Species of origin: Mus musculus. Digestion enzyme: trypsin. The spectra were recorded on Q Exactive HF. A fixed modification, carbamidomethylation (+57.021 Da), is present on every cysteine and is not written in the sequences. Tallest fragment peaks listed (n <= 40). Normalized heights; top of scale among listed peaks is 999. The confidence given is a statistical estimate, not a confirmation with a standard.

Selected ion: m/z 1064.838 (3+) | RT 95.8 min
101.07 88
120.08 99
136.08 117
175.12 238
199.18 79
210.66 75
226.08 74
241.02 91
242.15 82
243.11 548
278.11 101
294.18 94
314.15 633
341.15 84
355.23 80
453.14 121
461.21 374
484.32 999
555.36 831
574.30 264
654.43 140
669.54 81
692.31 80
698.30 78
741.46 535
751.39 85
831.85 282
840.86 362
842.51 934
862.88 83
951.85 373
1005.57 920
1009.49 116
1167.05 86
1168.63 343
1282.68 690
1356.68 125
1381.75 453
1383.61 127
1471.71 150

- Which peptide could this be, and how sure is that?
  NQAFIEM[Oxidation]NTEEAANTMVNYYTSVAPVLR, 85%; else NQAFIEMNTEEAANTM[Oxidation]VNYYTSVAPVLR, 15%

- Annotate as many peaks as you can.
  175.12 y1 | 484.32 y4 | 555.36 y5 | 654.43 y6 | 741.46 y7 | 842.51 y8 | 1005.57 y9 | 1168.63 y10 | 1282.68 y11 | 1381.75 y12 | 243.11 b2 | 314.15 b3 | 461.21 b4 | 574.30 b5 | 226.08 b2-NH3 | 278.11 int NY | 101.07 immonium Q | 120.08 immonium F | 136.08 immonium Y

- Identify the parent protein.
  Polypyrimidine tract-binding protein 1 (Ptbp1, P17225), residues 94 to 121.